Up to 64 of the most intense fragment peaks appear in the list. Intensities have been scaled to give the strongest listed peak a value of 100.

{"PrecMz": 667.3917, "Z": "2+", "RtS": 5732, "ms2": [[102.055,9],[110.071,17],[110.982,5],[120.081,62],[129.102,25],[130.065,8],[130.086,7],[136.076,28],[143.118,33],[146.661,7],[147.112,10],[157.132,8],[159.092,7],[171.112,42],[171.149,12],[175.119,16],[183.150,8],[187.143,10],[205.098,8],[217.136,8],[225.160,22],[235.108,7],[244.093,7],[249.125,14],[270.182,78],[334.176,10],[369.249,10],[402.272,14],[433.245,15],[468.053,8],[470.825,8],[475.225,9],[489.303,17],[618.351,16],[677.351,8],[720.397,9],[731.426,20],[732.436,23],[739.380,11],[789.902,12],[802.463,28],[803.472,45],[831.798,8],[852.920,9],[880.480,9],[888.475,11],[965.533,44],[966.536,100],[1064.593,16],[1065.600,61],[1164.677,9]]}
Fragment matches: 270.18 b3, 965.53 y9, 171.11 b2, 143.12 a2, 802.46 y8, 136.08 Y immonium, 129.10 y1-18, 731.43 y7, 489.30 y5, 1064.59 y10, 618.35 y6, 433.25 internal VVYA, 402.27 y4, 147.11 y1, 334.18 internal VYA, 369.25 b4, 102.06 E immonium, 130.09 y1-17
Match: GLVVYALESLAAK, 0.99
Modified residues: none; Backbone bonds with an ion: 9 of 12; From protein: Protoporphyrinogen oxidase (TGME49_272490, S8G9Y6); Organism: Toxoplasma gondii; Order taken from the database: G1-L2, L10-A12

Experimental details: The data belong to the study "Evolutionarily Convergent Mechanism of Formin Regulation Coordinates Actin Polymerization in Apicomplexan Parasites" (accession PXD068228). The sample comes from Toxoplasma gondii ME49. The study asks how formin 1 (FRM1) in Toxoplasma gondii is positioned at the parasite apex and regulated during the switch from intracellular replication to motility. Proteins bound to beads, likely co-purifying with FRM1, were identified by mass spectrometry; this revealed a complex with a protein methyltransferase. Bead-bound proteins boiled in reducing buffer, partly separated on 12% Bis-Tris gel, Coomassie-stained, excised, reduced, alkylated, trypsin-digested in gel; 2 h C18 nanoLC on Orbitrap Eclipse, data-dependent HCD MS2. Conditions of this sample: strain: ME49; extract: in-gel tryptic digest. Cleavage enzyme: trypsin. The data come from Orbitrap Eclipse.